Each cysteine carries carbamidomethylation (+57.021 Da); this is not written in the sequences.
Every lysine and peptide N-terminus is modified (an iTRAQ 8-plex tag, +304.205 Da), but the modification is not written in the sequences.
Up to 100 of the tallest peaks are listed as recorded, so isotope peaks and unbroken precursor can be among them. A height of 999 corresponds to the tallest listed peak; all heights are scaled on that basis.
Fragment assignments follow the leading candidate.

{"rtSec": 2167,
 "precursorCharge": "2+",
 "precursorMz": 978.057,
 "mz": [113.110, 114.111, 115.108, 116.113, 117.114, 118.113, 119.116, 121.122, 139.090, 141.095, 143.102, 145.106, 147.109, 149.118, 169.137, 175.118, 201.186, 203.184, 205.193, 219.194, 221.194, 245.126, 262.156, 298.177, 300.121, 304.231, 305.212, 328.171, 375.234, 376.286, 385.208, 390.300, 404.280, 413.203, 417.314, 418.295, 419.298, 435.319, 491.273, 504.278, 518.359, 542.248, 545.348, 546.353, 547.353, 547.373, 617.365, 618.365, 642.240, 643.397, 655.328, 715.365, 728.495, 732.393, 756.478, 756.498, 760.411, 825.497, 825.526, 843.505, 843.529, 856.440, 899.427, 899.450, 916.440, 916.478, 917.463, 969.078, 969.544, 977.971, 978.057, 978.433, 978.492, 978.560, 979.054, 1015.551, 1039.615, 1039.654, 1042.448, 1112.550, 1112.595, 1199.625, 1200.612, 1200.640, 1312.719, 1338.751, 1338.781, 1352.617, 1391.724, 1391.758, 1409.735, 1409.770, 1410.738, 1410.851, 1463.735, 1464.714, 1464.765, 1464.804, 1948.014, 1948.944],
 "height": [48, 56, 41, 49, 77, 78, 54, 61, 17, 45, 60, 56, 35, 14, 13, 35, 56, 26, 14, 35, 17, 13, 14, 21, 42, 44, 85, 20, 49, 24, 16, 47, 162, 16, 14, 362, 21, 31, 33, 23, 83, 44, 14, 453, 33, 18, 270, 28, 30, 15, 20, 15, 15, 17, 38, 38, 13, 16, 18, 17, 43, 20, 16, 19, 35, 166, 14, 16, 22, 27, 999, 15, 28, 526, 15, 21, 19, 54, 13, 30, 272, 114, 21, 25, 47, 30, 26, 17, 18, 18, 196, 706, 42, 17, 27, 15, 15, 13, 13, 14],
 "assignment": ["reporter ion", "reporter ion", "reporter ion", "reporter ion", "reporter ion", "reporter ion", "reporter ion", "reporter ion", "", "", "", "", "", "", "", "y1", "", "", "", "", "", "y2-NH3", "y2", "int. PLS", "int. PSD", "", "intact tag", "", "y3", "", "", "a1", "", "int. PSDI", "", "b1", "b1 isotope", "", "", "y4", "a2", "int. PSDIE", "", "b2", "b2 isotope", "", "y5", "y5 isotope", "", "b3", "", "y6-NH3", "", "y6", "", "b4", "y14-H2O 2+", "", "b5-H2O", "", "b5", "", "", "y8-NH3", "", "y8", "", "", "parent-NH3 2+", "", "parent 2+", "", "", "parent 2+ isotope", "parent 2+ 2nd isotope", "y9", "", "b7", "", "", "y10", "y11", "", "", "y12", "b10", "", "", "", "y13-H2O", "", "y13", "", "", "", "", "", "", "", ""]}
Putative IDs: {"LQPLSPVPSDIEISR": "confident, 99%"}
Modified residues: only the fixed ones; Elemental formula: C80[13C]7H147N22[15N]O27; Intensity explained: 77%; Protein match: Monofunctional C1-tetrahydrofolate synthase, mitochondrial (Mthfd1l, Q3V3R1); Position in protein: 352-366

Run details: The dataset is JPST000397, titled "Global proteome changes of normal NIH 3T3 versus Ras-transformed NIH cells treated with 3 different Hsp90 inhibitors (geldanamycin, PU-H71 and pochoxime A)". Sample origin: Mus musculus. Conditions of this sample: material: cultured fibroblast cells; time: 24 h treatment; medium: DMEM with 10% fetal bovine serum; mixed in run: normal NIH-3T3 and Ras-transformed NIH-3T3 cells treated with vehicle (DMSO), geldanamycin, PU-H71 or pochoxime A. Protease for the digest: trypsin. The spectra were recorded on TripleTOF 5600.